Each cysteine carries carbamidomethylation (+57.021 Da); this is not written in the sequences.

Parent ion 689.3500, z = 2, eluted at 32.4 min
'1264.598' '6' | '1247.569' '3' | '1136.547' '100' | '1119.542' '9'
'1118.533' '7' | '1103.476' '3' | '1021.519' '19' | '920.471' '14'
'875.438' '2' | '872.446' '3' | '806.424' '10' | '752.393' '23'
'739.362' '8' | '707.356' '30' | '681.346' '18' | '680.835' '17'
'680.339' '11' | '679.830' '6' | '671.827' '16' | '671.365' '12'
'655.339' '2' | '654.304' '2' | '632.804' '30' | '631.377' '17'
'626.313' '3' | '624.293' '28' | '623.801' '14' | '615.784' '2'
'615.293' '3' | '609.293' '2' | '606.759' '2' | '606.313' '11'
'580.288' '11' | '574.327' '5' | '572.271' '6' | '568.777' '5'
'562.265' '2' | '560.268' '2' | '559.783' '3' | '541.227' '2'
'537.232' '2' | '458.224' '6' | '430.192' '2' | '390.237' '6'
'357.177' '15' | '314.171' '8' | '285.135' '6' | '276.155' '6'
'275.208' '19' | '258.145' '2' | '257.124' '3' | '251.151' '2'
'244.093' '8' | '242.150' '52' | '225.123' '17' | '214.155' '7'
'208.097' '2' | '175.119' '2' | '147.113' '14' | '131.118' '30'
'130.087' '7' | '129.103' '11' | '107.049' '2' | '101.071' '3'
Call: IQDTNVTSEDKK (99%)
Molecular formula: C56H96N16O24
Theoretical neutral mass: 1376.6783 Da
Precursor error: +5.2 ppm
Species: Homo sapiens
Fragment matches:
'1264.598' '6' = y11 | '1247.569' '3' = y11-NH3 | '1136.547' '100' = y10 | '1119.542' '9' = y10-H2O iso1
'1118.533' '7' = y10-H2O | '1103.476' '3' = b10 | '1021.519' '19' = y9 | '920.471' '14' = y8
'875.438' '2' = ? | '872.446' '3' = ? | '806.424' '10' = y7 | '752.393' '23' = ?
'739.362' '8' = ? | '707.356' '30' = y6 | '681.346' '18' = ? | '680.835' '17' = precursor-NH3++
'680.339' '11' = precursor-H2O++ | '679.830' '6' = ? | '671.827' '16' = ? | '671.365' '12' = ?
'655.339' '2' = ? | '654.304' '2' = b6-NH3 | '632.804' '30' = y11++ | '631.377' '17' = ?
'626.313' '3' = ? | '624.293' '28' = y11-NH3++ | '623.801' '14' = y11-H2O++ | '615.784' '2' = ?
'615.293' '3' = ? | '609.293' '2' = ? | '606.759' '2' = ? | '606.313' '11' = y5
'580.288' '11' = ? | '574.327' '5' = ? | '572.271' '6' = b5 | '568.777' '5' = y10++
'562.265' '2' = ? | '560.268' '2' = y10-NH3++ | '559.783' '3' = ? | '541.227' '2' = ?
'537.232' '2' = ? | '458.224' '6' = b4 | '430.192' '2' = DTNV internal | '390.237' '6' = y3
'357.177' '15' = b3 | '314.171' '8' = ? | '285.135' '6' = ? | '276.155' '6' = ?
'275.208' '19' = y2 | '258.145' '2' = ? | '257.124' '3' = ? | '251.151' '2' = ?
'244.093' '8' = QD internal | '242.150' '52' = b2 | '225.123' '17' = b2-NH3 | '214.155' '7' = a2
'208.097' '2' = ? | '175.119' '2' = ? | '147.113' '14' = y1 | '131.118' '30' = ?
'130.087' '7' = y1-NH3 | '129.103' '11' = y1-H2O | '107.049' '2' = ? | '101.071' '3' = immonium Q

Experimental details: Sample: Homo sapiens. Conditions of this sample: material: glioblastoma cell line cells. Spectra were acquired by HCD fragmentation.